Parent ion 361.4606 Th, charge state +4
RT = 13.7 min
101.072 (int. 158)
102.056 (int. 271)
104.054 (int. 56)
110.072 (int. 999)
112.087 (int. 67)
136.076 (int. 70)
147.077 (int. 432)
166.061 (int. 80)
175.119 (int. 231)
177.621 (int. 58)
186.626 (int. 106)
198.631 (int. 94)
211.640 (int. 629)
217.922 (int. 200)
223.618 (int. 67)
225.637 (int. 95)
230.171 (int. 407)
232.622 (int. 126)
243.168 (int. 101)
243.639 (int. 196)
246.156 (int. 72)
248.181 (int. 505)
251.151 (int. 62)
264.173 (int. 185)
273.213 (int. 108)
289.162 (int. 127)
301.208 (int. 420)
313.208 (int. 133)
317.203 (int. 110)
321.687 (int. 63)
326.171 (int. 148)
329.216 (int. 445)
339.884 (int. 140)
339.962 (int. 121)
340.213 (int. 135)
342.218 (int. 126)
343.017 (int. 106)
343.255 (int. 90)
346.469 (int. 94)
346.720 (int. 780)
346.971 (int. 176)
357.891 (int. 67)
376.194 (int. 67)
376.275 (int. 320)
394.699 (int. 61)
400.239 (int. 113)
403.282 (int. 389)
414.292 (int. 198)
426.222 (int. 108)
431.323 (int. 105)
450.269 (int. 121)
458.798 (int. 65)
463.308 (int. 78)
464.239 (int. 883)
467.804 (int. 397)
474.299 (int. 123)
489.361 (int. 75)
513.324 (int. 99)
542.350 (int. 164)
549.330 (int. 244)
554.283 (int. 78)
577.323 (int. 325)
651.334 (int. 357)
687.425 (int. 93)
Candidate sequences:
1. (+229.16)-ALQLHPQHNR | almost certain
Modifications: a TMT 6/10/11-plex tag on the N-terminus | Chemical formula: C60[13C]4H104N21[15N]O16 | Calculated mass: 1441.8105 Da | Precursor error: +1.9 ppm | Explained intensity: 28%
Peaks accounted for:
- immonium Q, 101.07
- immonium H, 110.07
- immonium R-17, 112.09
- y1, 175.12
- intact tag, 230.17
- a1, 273.21
- y2, 289.16
- b1, 301.21
- y5^2+, 326.17
- y6^2+, 394.70
- b2, 414.29
- y3, 426.22
- b3, 542.35
- y4, 554.28
- y5, 651.33

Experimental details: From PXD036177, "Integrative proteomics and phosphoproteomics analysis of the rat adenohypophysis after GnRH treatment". The biological material was derived from Rattus norvegicus. Sample details: material: adenohypophysis; multiplexed conditions: negative control and GnRH (gonadorelin) treated. Proteolytic enzyme: trypsin. Instrument used: Q Exactive HF. Fragmentation used: HCD.